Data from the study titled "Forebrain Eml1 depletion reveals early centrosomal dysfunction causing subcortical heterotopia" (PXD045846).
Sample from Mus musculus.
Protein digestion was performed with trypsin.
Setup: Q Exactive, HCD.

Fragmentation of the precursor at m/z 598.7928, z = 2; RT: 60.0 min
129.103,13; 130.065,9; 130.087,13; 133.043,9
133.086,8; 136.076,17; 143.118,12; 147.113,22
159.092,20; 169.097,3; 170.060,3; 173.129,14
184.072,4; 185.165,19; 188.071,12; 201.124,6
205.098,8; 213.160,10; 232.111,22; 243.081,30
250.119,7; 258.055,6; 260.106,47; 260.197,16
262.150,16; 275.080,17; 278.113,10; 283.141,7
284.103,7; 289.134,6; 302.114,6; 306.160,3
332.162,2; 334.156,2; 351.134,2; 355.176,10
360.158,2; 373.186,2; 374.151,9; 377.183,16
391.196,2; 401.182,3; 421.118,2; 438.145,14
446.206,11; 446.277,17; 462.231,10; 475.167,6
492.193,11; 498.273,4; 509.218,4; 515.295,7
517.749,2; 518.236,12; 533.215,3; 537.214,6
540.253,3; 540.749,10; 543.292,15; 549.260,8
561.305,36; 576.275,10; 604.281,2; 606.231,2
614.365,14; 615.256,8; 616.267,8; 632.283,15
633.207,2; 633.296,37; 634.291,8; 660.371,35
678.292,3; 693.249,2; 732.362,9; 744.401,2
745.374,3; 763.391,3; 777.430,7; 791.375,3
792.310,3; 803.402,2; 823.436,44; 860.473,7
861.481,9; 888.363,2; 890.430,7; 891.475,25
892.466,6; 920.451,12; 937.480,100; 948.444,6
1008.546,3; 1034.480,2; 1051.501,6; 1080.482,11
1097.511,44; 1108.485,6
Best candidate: VC(+57.02)NYVS(+27.99)WIK
Match confidence: 90%
PTMs: carbamidomethylation on C2 and formylation on S6; Theoretical neutral mass: 1195.5696 Da; Precursor error: +1.2 ppm; Cleavages seen: 8 of 8; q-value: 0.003; Source protein: Serine protease 1 (PRSS1, P00760); Protein positions: 232-240; Organism: Bos taurus; Measured neutral mass: 1195.571 Da; Order not fixed by the main ion series: none
What each peak is: {"129.103": "y1-H2O", "130.087": "y1-NH3", "133.043": "immonium C(cam)", "136.076": "immonium Y", "147.113": "y1", "159.092": "immonium W", "232.111": "a2", "250.119": "internal-NY-CO", "260.106": "b2", "260.197": "y2", "275.080": "internal-C(+57.02)N", "278.113": "internal-NY", "284.103": "internal-S(+27.99)W-H2O", "302.114": "internal-S(+27.99)W", "374.151": "b3", "377.183": "internal-NYV", "401.182": "internal-VS(+27.99)W", "438.145": "internal-C(+57.02)NY", "446.277": "y3", "509.218": "a4", "537.214": "b4", "540.253": "y8-H2O++", "540.749": "y8-NH3++", "543.292": "y4-H2O", "549.260": "y8++", "561.305": "y4", "660.371": "y5", "823.436": "y6", "920.451": "y7-NH3", "937.480": "y7", "1080.482": "y8-NH3", "1097.511": "y8"}